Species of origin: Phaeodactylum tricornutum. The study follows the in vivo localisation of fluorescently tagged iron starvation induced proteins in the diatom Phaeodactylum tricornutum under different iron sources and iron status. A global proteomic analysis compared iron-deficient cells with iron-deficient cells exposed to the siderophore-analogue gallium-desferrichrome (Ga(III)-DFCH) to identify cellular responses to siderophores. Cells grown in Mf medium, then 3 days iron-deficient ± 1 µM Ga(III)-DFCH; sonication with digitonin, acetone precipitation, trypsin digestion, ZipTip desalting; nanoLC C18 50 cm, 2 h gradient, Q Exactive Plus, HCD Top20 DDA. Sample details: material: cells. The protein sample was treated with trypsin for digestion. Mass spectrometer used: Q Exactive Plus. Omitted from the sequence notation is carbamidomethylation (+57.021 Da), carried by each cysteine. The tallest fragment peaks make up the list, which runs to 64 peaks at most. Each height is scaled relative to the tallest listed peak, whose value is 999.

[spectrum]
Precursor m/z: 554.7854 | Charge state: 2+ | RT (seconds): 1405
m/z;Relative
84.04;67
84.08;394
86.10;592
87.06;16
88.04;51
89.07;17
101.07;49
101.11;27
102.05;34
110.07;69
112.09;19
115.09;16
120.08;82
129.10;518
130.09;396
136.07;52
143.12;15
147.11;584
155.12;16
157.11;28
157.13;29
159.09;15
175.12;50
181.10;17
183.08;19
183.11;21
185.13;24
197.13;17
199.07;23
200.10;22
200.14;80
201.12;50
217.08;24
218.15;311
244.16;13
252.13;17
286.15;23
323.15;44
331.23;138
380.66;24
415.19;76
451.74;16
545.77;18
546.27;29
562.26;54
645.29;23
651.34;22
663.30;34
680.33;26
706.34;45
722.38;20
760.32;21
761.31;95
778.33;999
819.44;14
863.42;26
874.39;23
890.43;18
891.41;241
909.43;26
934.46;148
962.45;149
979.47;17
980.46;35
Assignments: 84.04 (imm. E-H2O), 84.08 (imm. K-NH3), 86.10 (imm. L/I), 88.04 (imm. D), 101.11 (imm. K), 102.05 (imm. E), 112.09 (imm. R-NH3), 120.08 (imm. F), 129.10 (y1-H2O), 130.09 (y1-NH3), 147.11 (y1), 157.13 (LA-CO internal), 185.13 (LA internal), 199.07 (TD-H2O internal), 200.14 (y2-H2O), 201.12 (y2-NH3), 217.08 (TD internal), 218.15 (y2), 286.15 (b2), 323.15 (b5-H2O²⁺), 331.23 (y3), 380.66 (b6-H2O²⁺), 415.19 (b3), 545.77 (precursor-H2O²⁺), 546.27 (precursor-NH3²⁺), 562.26 (b4), 645.29 (b5-H2O), 663.30 (b5), 760.32 (b6-H2O), 761.31 (b6-NH3), 778.33 (b6), 863.42 (a7), 874.39 (b7-NH3), 891.41 (b7), 934.46 (a8), 962.45 (b8)
Peptide: REEFTDLAK
Posterior probability: 99%
PTMs: none | Formula: C48H77N13O17 | Calculated monoisotopic mass: 1107.5560 Da | Mass error: +0.2 ppm | Matched intensity: 89% | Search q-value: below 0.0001 | Organism: Phaeodactylum tricornutum